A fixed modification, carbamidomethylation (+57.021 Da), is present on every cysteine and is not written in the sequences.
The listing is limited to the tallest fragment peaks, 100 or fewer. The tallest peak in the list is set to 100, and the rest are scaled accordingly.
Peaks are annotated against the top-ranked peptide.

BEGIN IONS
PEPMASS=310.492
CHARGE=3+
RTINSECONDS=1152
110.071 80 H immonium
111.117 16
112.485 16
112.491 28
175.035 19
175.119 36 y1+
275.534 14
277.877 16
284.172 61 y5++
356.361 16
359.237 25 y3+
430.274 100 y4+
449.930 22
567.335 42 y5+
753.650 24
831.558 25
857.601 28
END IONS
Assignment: AGSM[Oxidation]HAIAR - confident, 99%
PTMs: oxidation on M4; Chemical formula: C37H64N14O12S; Monoisotopic mass: 928.4549 Da; Matched intensity: 60%; Bonds covered: 4 of 8; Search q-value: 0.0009; Protein match: Na+/H+ antiporter NhaC (TPE_1010, S6A3F2); Location: 102-110; Order not fixed by the main ion series: A1-M4, I7-A8

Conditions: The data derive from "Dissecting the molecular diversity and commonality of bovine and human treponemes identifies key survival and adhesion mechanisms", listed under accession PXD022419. The sample: organism: Treponema pedis; material: cell pellet. The digestion used trypsin. Instrument: Q Exactive.